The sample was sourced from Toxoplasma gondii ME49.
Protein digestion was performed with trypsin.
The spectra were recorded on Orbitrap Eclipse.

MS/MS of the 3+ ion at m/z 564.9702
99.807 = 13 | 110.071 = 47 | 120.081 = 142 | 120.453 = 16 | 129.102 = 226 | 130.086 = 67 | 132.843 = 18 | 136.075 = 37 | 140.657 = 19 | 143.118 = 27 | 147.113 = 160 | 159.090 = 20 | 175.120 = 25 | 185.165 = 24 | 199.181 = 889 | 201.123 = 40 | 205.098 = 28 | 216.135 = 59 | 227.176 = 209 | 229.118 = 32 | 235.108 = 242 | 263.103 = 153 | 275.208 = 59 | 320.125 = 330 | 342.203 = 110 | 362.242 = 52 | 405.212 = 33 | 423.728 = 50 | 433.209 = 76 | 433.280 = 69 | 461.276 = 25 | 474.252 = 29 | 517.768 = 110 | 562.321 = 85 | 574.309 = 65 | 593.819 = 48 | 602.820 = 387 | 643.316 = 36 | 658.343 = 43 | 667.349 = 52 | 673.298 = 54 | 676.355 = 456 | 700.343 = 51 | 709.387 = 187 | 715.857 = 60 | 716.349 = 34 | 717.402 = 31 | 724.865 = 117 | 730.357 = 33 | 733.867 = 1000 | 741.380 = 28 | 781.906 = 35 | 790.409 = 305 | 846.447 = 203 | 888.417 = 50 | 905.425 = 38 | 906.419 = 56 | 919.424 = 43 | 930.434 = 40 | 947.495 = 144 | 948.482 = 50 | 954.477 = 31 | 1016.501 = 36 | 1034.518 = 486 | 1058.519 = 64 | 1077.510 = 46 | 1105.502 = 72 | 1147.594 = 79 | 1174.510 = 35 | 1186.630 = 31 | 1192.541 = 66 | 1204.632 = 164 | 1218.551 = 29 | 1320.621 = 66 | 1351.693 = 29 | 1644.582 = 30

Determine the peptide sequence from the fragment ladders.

The precursor ion (m/z 564.9702, charge 3+) has a neutral mass of 1691.889 Da.

y ladder, read from the C-terminal end, beginning with water plus a proton (19.018):
y1 147.113: +128.095 = K
y2 275.208: +128.095 = K
y3 362.242: +87.034 = S
y4 433.280: +71.038 = A
y5 562.321: +129.041 = E
y6 709.387: +147.066 = F
y7 846.447: +137.060 = H
y8 947.495: +101.048 = T
y9 1034.518: +87.023 = S
y11 1204.632: +170.114 = a gap that may be A + V, or G + L/I (this step gives no order)
y12 1351.693: +147.061 = F
Difference between MH+ and the last y ion: 341.20 = an unassigned stretch

Starting from a proton (1.007), the b series reads from the N-terminus:
b2 227.176: +226.169 = maybe L/I + L/I
b3 342.203: +115.027 = D

These steps get as far as [226.169]DF[170.114]STHFEASKK, leaving the gaps open.

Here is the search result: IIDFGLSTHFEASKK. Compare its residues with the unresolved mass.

226.169: II, 226.168 by calculation
170.114: GL, 170.106 by calculation
Whole peptide: calculated 1691.888 Da, measured 1691.889.

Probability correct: 99%
Fragment ions: y1 147.113 | y2 275.208 | y3 362.242 | y4 433.280 | y5 562.321 | y6 709.387 | y7 846.447 | y7^2 423.728 | y8 947.495 | y8^2 474.252 | y9 1034.518 | y9^2 517.768 | y10^2 574.309 | y11 1204.632 | y11^2 602.820 | y12 1351.693 | y12^2 676.355 | y13^2 733.867 | y14^2 790.409 | b2 227.176 | b3 342.203 | y1-H2O 129.102 | y1-NH3 130.086 | y11-H2O 1186.630 | y11-H2O^2 593.819 | y12-H2O^2 667.349 | y13-H2O^2 724.865 | a2 199.181 | internal-LS 201.123 | internal-FG 205.098 | internal-SK 216.135 | internal-ID 229.118 | internal-DF-CO 235.108 | internal-DF 263.103 | internal-DFG 320.125 | internal-FGLS 405.212 | internal-IDFG 433.209 | Imm-H 110.071 | Imm-F 120.081